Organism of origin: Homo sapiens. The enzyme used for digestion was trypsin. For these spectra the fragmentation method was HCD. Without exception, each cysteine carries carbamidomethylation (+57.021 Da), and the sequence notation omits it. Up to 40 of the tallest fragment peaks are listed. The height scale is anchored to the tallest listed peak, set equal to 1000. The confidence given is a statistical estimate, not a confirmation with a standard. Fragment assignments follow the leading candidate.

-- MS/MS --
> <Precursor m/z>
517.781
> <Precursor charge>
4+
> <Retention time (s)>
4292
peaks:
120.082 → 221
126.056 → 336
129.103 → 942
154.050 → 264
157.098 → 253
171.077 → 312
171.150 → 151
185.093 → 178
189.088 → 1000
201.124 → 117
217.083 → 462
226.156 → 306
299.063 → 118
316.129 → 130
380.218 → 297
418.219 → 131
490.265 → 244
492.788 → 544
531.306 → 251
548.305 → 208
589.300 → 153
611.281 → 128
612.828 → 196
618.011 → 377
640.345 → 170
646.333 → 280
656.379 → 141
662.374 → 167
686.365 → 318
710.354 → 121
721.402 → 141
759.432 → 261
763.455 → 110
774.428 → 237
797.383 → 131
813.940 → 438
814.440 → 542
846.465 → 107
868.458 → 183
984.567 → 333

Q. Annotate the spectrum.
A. 418.219 = y3 +GWR | 531.306 = y4 +I | 646.333 = y5 +D | 774.428 = y6 +K | 984.567 = y8 +PL | 492.788 = y8++ | 656.379 = y11++ +VVE | 813.940 = y13++ +WE | 618.011 = y15+++ +PK | 217.083 = b2 +SE | 548.305 = y9-H2O++ | 611.281 = b5-NH3 | 189.088 = a2 | 226.156 = int(PK) | 316.129 = int(WE) | 640.345 = int(PKWEV) | 814.440 = y13++ isotope

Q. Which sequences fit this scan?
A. SEPKWEVVEPLKDIGWR (confident, 99%)

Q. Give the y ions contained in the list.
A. y3, y4, y5, y6, y8, y11, y13 and y15.

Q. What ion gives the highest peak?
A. The peak at m/z 189.088 is the ion a2, which here means the first 2 residues (SE), charge 1+, minus CO.

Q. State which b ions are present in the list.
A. b2.